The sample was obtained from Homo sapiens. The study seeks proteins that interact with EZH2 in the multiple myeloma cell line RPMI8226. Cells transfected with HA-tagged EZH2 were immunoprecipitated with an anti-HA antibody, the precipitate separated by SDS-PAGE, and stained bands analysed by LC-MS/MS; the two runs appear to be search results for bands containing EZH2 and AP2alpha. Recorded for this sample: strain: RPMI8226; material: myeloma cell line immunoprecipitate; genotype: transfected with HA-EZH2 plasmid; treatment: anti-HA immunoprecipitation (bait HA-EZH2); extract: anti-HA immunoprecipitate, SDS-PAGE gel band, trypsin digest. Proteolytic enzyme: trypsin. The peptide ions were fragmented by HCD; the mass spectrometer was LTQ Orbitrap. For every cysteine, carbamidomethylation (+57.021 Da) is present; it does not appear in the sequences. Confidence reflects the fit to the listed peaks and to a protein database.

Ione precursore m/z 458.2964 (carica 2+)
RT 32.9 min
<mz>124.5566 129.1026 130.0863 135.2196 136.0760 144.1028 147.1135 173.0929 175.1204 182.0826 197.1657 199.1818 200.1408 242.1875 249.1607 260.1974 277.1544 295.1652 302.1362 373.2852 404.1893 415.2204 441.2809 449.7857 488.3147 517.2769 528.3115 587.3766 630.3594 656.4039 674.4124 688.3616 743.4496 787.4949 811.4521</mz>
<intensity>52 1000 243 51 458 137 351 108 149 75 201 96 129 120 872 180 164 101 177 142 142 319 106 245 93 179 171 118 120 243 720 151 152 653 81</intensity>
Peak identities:
147.1135 y1 +K
260.1974 y2 +I
373.2852 y3 +L
488.3147 y4 +D
587.3766 y5 +V
674.4124 y6 +S
787.4949 y7 +L
242.1875 b2 +KL
656.4039 b6
129.1026 y1-H2O
130.0863 y1-NH3
449.7857 precursor-NH3++
302.1362 int SVD
415.2204 int LSVD
Proposed sequence: KLSVDLIK, probability 99%
Mods: none
Precursor error: -2.0 ppm
Share of listed intensity explained: 55%
Precursor neutral mass: 914.578 Da
Order taken from the database: none